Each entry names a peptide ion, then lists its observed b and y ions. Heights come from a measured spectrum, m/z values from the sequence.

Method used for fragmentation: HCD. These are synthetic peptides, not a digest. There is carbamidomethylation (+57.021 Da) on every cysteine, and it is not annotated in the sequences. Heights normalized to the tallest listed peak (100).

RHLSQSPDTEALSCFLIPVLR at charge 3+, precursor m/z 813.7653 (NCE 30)
175.12	5	y(1)
407.25	7	b(3)
484.32	100	y(4)
576.28	49	b(10) 2+
597.41	43	y(5)
611.79	66	b(11) 2+
622.34	8	b(5)
668.34	20	b(12) 2+
709.37	32	b(6)
710.49	37	y(6)
711.85	8	b(13) 2+
857.56	44	y(7)
865.40	22	b(15) 2+
921.45	10	b(8)
1017.59	38	y(8)
1104.62	60	y(9)
1151.54	7	b(10)
1217.71	10	y(10)
1222.58	8	b(11)
1335.67	7	b(12)

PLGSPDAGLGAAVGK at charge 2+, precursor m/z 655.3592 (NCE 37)
147.11	38	y(1)
204.13	91	y(2)
211.14	100	b(2)
268.17	87	b(3)
303.20	42	y(3)
355.20	44	b(4)
374.24	38	y(4)
445.28	20	y(5)
478.26	20	y(11) 2+
502.30	58	y(6)
567.28	9	b(6)
615.38	14	y(7)
638.31	8	b(7)
672.40	34	y(8)
695.34	13	b(8)
743.44	35	y(9)
858.47	16	y(10)
865.44	10	b(10)
936.48	7	b(11)
955.52	66	y(11)
1007.52	7	b(12)
1042.55	5	y(12)
1099.57	36	y(13)
1212.66	10	y(14)

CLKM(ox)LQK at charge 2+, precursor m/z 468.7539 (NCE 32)
147.11	100	y(1)
274.12	14	b(2)
275.17	10	y(2)
402.22	9	b(3)
535.29	10	y(4)
662.34	30	b(5)
663.39	38	y(5)
790.40	12	b(6)

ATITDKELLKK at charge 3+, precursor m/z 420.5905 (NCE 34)
147.11	53	y(1)
173.09	39	b(2)
194.65	1	y(3) 2+
251.19	2	y(4) 2+
275.21	34	y(2)
286.18	1	b(3)
379.76	20	y(6) 2+
387.22	1	b(4)
388.29	20	y(3)
437.27	21	y(7) 2+
487.80	100	y(8) 2+
501.38	24	y(4)
544.34	31	y(9) 2+
594.86	13	y(10) 2+
630.42	30	y(5)
758.51	27	y(6)
759.39	2	b(7)
873.54	30	y(7)
974.59	49	y(8)
985.56	1	b(9)

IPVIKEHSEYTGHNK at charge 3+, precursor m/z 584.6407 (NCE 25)
147.11	8	y(1)
211.14	20	b(2)
261.16	9	y(2)
310.21	11	b(3)
409.25	7	b(7) 2+
452.77	7	b(8) 2+
468.21	10	y(8) 2+
517.29	8	b(9) 2+
556.28	8	y(5)
598.82	3	b(10) 2+
601.27	3	y(10) 2+
649.34	7	b(11) 2+
665.31	19	y(11) 2+
719.35	15	y(6)
721.85	39	y(12) 2+
746.38	10	b(13) 2+
771.39	98	y(13) 2+
819.92	100	y(14) 2+
848.39	7	y(7)
935.42	7	y(8)

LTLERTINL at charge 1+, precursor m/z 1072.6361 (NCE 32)
215.14	5	b(2)
246.14	3	y(2)
457.27	3	b(4)
613.37	18	b(5)
616.38	20	y(5)
714.41	6	b(6)
827.50	5	b(7)
941.54	18	b(8)
959.55	100	y(8)

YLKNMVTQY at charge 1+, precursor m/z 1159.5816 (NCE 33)
277.15	15	b(2)
310.14	10	y(2)
405.25	13	b(3)
411.19	18	y(3)
519.29	100	b(4)
650.33	91	b(5)
749.40	92	b(6)
850.45	29	b(7)
883.43	30	y(7)
978.51	26	b(8)
996.52	6	y(8)

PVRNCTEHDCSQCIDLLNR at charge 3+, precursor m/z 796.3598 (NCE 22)
175.12	29	y(1)
289.16	21	y(2)
497.73	74	b(8) 2+
515.33	91	y(4)
555.24	100	b(9) 2+
630.36	36	y(5)
635.26	66	b(10) 2+
678.77	52	b(11) 2+
742.80	93	b(12) 2+
743.44	35	y(6)
765.84	67	y(12) 2+
822.82	37	b(13) 2+
857.39	48	b(7)
879.36	26	b(14) 2+
903.47	60	y(7)
936.87	79	b(15) 2+
993.42	49	b(16) 2+
994.45	33	b(8)
1031.53	44	y(8)
1049.96	43	b(17) 2+
1118.56	52	y(9)
1278.59	35	y(10)

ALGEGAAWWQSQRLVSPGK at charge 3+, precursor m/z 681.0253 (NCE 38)
147.11	43	y(1)
185.13	51	b(2)
204.13	29	y(2)
242.15	27	b(3)
301.19	100	y(3)
388.22	52	y(4)
550.31	5	y(10) 2+
643.35	12	y(11) 2+
736.39	10	y(12) 2+
756.47	5	y(7)
771.91	5	y(13) 2+
827.43	4	b(15) 2+
835.94	5	y(15) 2+
884.53	10	y(8)
928.97	5	y(17) 2+
971.56	37	y(9)
985.52	12	y(18) 2+
1099.62	42	y(10)
1285.70	49	y(11)
1471.78	13	y(12)

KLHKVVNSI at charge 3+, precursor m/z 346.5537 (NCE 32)
110.07	84	imm. H
132.10	100	y(1)
219.13	30	y(2)
242.19	13	b(2)
303.71	5	b(5) 2+
353.24	12	b(6) 2+
379.25	64	b(3)
453.78	19	b(8) 2+
507.34	13	b(4)
606.41	13	b(5)
659.41	7	y(6)
705.48	8	b(6)

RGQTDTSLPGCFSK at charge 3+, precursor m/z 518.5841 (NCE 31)
147.11	4	y(1)
214.13	1	b(2)
234.14	3	y(2)
271.13	1	y(4) 2+
279.64	3	b(5) 2+
330.16	3	b(6) 2+
342.19	3	b(3)
348.16	44	y(6) 2+
381.21	3	y(3)
404.70	1	y(7) 2+
443.24	3	b(4)
541.24	4	y(4)
558.26	12	b(5)
598.27	15	y(5)
659.31	7	b(6)
695.32	100	y(6)
746.34	43	b(7)
808.40	3	y(7)
859.43	14	b(8)
895.43	3	y(8)
996.48	1	y(9)

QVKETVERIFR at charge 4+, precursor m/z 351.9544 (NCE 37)
175.12	65	y(1)
218.14	1	y(3) 2+
228.13	1	b(2)
296.19	42	y(4) 2+
322.19	50	y(2)
343.20	2	b(6) 2+
356.23	2	b(3)
360.71	100	y(5) 2+
393.23	2	y(9) 3+
410.25	77	y(6) 2+
435.27	53	y(3)
460.77	42	y(7) 2+
485.27	2	b(4)
525.29	35	y(8) 2+
589.34	12	y(9) 2+
685.39	8	b(6)
720.42	2	y(5)